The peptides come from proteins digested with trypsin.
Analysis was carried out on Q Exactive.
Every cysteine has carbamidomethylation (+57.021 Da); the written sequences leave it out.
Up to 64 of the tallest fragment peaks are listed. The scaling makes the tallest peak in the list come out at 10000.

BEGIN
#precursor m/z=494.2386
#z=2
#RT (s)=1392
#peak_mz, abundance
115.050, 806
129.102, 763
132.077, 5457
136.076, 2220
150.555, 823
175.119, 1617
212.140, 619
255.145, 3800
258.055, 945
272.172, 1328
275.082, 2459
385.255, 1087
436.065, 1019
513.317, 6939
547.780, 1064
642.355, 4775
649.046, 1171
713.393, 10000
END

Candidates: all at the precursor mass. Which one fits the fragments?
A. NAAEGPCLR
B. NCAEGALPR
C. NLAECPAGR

B, NCAEGALPR. Matched b and y ions: 1 for A, 7 for B and 1 for C.

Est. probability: 0.99
Identified fragments: 175.119 = y1, 255.145 = y2-NH3, 258.055 = b2-NH3, 272.172 = y2, 275.082 = b2, 385.255 = y3, 513.317 = y5, 642.355 = y6, 713.393 = y7